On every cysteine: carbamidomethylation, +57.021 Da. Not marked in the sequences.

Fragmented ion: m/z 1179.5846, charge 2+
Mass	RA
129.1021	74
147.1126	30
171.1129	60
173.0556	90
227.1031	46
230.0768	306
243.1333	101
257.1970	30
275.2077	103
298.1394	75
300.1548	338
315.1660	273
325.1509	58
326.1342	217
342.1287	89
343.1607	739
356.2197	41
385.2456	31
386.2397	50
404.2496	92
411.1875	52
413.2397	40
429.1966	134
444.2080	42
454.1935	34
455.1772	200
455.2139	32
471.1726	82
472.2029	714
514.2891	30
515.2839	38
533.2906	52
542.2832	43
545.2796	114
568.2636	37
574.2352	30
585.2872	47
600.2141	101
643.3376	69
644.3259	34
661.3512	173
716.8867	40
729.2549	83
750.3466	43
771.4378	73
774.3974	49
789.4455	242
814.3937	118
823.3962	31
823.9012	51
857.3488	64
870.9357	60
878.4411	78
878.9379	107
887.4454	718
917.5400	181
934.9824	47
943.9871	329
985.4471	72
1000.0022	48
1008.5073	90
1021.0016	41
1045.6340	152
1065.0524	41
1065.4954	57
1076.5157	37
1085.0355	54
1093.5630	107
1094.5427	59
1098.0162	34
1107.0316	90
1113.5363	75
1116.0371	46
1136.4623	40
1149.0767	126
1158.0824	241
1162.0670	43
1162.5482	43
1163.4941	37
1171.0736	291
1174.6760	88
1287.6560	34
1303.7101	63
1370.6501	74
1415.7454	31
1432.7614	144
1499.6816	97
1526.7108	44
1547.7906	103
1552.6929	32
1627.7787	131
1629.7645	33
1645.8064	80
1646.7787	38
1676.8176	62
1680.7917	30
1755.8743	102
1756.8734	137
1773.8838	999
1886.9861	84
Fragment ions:
147.11,y1
275.21,y2
404.25,y3
533.29,y4
661.35,y5
789.45,y6
917.54,y7
1045.63,y8
1174.68,y9
1303.71,y10
1432.76,y11
716.89,y11++
1547.79,y12
774.40,y12++
1676.82,y13
1773.88,y14
887.45,y14++
943.99,y15++
1008.51,y16++
1065.05,y17++
1093.56,y18++
173.06,b1
230.08,b2
343.16,b3
472.20,b4
585.29,b5
129.10,y1-H2O
257.20,y2-H2O
386.24,y3-H2O
515.28,y4-H2O
643.34,y5-H2O
644.33,y5-NH3
771.44,y6-H2O
1415.75,y11-NH3
1755.87,y14-H2O
878.44,y14-H2O++
878.94,y14-NH3++
934.98,y15-H2O++
1000.00,y16-NH3++
325.15,b3-H2O
454.19,b4-H2O
1552.69,b13-NH3
1680.79,b14-NH3
1098.02,b18-NH3++
315.17,a3
444.21,a4
1171.07,parent-NH3++
171.11,GL internal
227.10,PE internal
243.13,LE internal
300.15,GLE internal
342.13,PED internal
356.22,LEL internal
413.24,GLEL internal
455.21,LPED internal
471.17,PEDE internal
600.21,PEDEE internal
729.25,PEDEEE internal
1756.87,y14-H2O isotope
First choice: [Carbamyl]-EGLELPEDEEEKKKQEEKK
Match probability: 99%
Mods: carbamylation on the N-terminus
Elemental formula: C99H164N26O40
Precursor error: -2.2 ppm
Matched intensity: 74%
Cleavages seen: 18 of 18
Precursor neutral mass: 2357.155 Da
Residues whose order the peaks leave open: none

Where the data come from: Organism of origin: Homo sapiens. Sample details: clinical group: histologically normal; time: fetal; material: testis; extract: basic reversed-phase peptide fractionation; method: basic reversed-phase fractionation, LTQ Orbitrap Elite; fraction: 01. Protease used: trypsin. Fragmentation mode: HCD.